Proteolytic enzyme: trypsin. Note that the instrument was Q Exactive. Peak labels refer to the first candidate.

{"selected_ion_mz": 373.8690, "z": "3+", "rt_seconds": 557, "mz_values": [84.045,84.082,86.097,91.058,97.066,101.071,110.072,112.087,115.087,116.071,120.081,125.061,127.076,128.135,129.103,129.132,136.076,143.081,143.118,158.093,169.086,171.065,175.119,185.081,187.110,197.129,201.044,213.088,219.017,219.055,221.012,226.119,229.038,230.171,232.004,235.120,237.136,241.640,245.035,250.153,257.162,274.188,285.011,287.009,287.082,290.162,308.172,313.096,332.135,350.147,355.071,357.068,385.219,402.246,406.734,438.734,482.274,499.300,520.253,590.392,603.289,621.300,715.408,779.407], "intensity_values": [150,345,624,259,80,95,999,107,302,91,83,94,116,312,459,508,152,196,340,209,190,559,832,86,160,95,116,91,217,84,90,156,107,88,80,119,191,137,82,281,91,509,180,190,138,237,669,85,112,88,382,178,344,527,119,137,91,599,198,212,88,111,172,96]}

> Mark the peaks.
- Imm-Q-NH3, 84.045
- Imm-Q, 101.071
- Imm-H, 110.072
- Imm-R-NH3, 112.087
- a2, 143.118
- y1-NH3, 158.093
- y1, 175.119
- internal-PD, 213.088
- internal-PQ, 226.119
- internal-HP, 235.120
- internal-VH, 237.136
- y4-NH3++, 241.640
- y4++, 250.153
- y2-NH3, 257.162
- y2, 274.188
- b3-H2O, 290.162
- b3, 308.172
- internal-HPD, 350.147
- y3-NH3, 385.219
- y3, 402.246
- y4-NH3, 482.274
- y4, 499.300
- b5, 520.253
- b6-H2O, 603.289
- b6, 621.300

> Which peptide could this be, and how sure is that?
AVHPDTPQVR 99%

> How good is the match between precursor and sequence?
Error in ppm: +1.7 (calculated m/z 373.8684).